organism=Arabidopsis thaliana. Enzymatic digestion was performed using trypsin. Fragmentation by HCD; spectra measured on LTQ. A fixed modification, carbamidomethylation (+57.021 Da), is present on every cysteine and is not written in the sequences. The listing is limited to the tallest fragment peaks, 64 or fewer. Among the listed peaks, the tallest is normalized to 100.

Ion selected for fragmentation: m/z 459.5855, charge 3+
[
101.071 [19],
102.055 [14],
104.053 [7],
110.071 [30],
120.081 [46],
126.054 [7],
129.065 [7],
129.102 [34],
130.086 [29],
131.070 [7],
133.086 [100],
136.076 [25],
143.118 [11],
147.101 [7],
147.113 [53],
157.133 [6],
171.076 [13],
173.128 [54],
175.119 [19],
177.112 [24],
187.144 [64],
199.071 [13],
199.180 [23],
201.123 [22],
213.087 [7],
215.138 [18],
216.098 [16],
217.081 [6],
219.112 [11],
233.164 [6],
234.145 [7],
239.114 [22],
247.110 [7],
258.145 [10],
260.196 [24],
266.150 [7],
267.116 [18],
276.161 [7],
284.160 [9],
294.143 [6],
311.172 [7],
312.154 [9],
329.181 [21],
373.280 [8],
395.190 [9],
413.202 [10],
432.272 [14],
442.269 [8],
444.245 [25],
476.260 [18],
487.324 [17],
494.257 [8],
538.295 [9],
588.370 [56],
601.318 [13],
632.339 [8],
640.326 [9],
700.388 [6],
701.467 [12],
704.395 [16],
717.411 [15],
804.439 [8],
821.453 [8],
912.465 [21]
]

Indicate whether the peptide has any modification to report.
No reportable modification.

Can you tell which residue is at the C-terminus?
Lysine, symbol K.

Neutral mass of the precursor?
Taking the proton mass 1.00728 off the m/z and then multiplying by 3 gives 1375.735 Da.

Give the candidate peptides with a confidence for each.
* LLTHPDVPDIEK (99%)

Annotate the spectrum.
{"147.11": "y1", "129.10": "y1-H2O", "110.07": "imm. H", "130.09": "y1-NH3", "199.18": "a2", "912.47": "y8", "102.06": "imm. E", "601.32": "y5", "258.15": "y2-H2O", "632.34": "y11(2+)", "700.39": "y6"}

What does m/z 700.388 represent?
The peak at m/z 700.388 comes from y6, that is, the last 6 residues (VPDIEK), charge 1+.

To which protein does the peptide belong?
26S proteasome non-ATPase regulatory subunit 6 homolog (RPN7, Q93Y35), residues 21 to 32.